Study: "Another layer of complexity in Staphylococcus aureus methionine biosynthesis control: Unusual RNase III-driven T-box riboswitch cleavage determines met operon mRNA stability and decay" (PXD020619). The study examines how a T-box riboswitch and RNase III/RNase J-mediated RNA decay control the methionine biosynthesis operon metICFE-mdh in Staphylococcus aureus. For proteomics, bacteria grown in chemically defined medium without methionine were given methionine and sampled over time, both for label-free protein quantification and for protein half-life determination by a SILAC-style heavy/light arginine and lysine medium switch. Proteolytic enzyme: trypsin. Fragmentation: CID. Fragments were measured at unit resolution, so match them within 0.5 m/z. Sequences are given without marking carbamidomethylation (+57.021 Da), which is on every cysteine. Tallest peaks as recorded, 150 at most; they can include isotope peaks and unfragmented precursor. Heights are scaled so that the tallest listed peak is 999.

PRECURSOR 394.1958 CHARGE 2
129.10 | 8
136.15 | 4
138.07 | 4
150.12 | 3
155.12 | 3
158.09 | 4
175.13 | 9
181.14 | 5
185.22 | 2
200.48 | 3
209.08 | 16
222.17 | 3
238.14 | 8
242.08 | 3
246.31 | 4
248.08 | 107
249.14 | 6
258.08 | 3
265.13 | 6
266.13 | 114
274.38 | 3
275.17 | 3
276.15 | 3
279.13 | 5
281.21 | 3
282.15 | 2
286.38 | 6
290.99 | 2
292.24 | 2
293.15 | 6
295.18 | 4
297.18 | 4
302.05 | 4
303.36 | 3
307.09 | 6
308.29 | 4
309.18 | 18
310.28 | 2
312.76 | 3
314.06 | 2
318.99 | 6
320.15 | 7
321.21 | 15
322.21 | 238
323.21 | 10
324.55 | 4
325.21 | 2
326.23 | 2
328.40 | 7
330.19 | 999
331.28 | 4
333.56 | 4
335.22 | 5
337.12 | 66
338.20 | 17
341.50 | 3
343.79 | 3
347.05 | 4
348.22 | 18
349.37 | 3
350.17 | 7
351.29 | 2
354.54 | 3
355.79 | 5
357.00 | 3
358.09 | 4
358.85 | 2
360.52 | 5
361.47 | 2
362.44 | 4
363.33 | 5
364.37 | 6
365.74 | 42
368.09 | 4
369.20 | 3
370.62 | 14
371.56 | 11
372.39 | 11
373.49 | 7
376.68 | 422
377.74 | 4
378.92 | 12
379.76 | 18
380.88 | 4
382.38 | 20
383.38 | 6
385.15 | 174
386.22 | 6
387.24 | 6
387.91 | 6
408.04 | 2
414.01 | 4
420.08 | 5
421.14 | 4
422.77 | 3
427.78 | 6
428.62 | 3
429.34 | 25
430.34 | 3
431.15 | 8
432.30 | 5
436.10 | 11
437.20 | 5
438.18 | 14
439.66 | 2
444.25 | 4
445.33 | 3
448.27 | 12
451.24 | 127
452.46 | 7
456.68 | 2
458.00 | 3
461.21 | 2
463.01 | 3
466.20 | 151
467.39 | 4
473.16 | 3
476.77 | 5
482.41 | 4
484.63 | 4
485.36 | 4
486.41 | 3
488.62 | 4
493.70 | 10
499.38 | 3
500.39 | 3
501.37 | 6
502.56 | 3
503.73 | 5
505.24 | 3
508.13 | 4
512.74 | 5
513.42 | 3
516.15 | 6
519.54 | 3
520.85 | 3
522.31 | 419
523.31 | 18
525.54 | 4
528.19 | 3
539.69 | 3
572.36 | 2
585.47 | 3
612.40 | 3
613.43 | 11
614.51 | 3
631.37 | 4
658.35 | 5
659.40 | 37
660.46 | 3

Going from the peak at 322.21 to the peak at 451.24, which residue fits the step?
Difference 129.03, in line with glutamate (E) (residue mass 129.04).

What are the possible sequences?
GAHAEFR 99%

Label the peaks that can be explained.
ion	m/z
b3-H2O	248.08
b3	266.13
y2	322.21
y5++	330.19
b4	337.12
y6++	365.74
parent-H2O++	385.15
y3	451.24
b5	466.20
b5 isotope	467.39
y4	522.31
y4 isotope	523.31
y5	659.40
y5 isotope	660.46

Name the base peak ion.
m/z 330.19 is identified as y5++, representing the last 5 residues (HAEFR), charge 2+.

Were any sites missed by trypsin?
Missed cleavages: none.

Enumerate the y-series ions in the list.
y2, y3, y4, y5 and y6.

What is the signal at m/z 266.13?
The peak at m/z 266.13 comes from b3, that is, the first 3 residues (GAH), charge 1+.